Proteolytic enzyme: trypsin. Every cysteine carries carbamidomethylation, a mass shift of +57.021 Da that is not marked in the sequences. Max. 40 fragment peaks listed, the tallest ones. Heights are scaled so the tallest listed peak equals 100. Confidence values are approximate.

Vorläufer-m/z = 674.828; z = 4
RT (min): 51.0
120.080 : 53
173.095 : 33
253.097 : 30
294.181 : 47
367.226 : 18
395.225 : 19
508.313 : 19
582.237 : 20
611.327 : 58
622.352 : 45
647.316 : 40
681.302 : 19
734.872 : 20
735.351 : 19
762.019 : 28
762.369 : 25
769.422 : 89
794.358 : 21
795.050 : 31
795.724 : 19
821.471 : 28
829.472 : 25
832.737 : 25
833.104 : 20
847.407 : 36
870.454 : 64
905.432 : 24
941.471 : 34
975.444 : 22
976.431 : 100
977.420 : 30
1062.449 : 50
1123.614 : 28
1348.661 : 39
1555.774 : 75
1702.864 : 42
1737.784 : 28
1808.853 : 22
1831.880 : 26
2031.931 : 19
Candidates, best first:
1. EALVDHAEEFSGRGEQATFNTLFK, probability 0.99
Formula: C119H178N32O40
Monoisotopic mass: 2695.2878 Da
Explained intensity: 68%
Bonds covered: 14 of 23
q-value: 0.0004
Observed mass: 2695.283 Da
Order taken from the database: E1-A2, D5-H6, A7-E8, G12-Q16, T21-L22, F23-K24
Explained peaks:
120.080 : 53 immonium F
173.095 : 33 a2
253.097 : 30 unknown
294.181 : 47 y2
367.226 : 18 unknown
395.225 : 19 b4-H2O
508.313 : 19 y4
582.237 : 20 unknown
611.327 : 58 unknown
622.352 : 45 y5
647.316 : 40 b6-H2O
681.302 : 19 unknown
734.872 : 20 y13^2
735.351 : 19 unknown
762.019 : 28 y20^3
762.369 : 25 unknown
769.422 : 89 y6
794.358 : 21 unknown
795.050 : 31 y21^3
795.724 : 19 unknown
821.471 : 28 unknown
829.472 : 25 unknown
832.737 : 25 y22^3
833.104 : 20 unknown
847.407 : 36 b8-H2O
870.454 : 64 y7
905.432 : 24 b17-NH3^2
941.471 : 34 y8
975.444 : 22 unknown
976.431 : 100 b9-H2O
977.420 : 30 b9-H2O M+1
1062.449 : 50 unknown
1123.614 : 28 unknown
1348.661 : 39 unknown
1555.774 : 75 y14
1702.864 : 42 y15
1737.784 : 28 b16-H2O
1808.853 : 22 b17-H2O
1831.880 : 26 y16
2031.931 : 19 y18